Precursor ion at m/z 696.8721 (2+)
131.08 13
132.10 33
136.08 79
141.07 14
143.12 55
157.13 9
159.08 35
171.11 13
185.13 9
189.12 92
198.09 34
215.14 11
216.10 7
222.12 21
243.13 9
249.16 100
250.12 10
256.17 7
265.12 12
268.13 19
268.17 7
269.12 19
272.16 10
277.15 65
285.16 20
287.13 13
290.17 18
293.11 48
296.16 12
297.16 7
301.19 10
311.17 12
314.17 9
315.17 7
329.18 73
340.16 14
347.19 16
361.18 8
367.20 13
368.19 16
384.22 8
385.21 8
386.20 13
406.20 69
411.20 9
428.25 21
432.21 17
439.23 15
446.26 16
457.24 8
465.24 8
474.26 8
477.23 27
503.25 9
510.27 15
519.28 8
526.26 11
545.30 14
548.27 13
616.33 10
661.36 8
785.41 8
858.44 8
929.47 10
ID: IYELAAGGTAVGTGL
Confidence: high, 99%
Alternative assignments: -
Chemical formula: C62H101N15O21; Calculated mass: 1391.7296 Da; Mass error: +0.0 ppm; Backbone bonds with an ion: 9 of 14; Taxon: Homo sapiens; Neutral mass: 1391.730 Da; Residues the ladder does not order: I1-Y2, G7-A10
Assigned peaks: 131.08: int(GT-CO) | 132.10: y1 | 136.08: immonium Y | 141.07: int(GT-H2O) | 157.13: int(LA-CO) | 159.08: int(GT) | 171.11: y2-H2O | 185.13: int(LA) | 189.12: y2 | 198.09: int(GGT-H2O) | 215.14: int(EL-CO) | 216.10: int(GGT) | 243.13: int(EL) | 249.16: a2 | 256.17: int(LAA) | 265.12: int(YE-CO) | 272.16: y3-H2O | 277.15: b2 | 287.13: int(AGGT) | 290.17: y3 | 293.11: int(YE) | 296.16: int(ELA-H2O) | 314.17: int(ELA) | 315.17: int(VGTG) | 329.18: y4-H2O | 347.19: y4 | 385.21: int(ELAA) | 406.20: b3 | 428.25: y5-H2O | 446.26: y5 | 477.23: int(YELA) | 519.28: b4 | 661.36: b6 | 785.41: y10-H2O | 858.44: b9-H2O | 929.47: b10-H2O

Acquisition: The sample under study is from Homo sapiens. For these spectra the fragmentation method was HCD.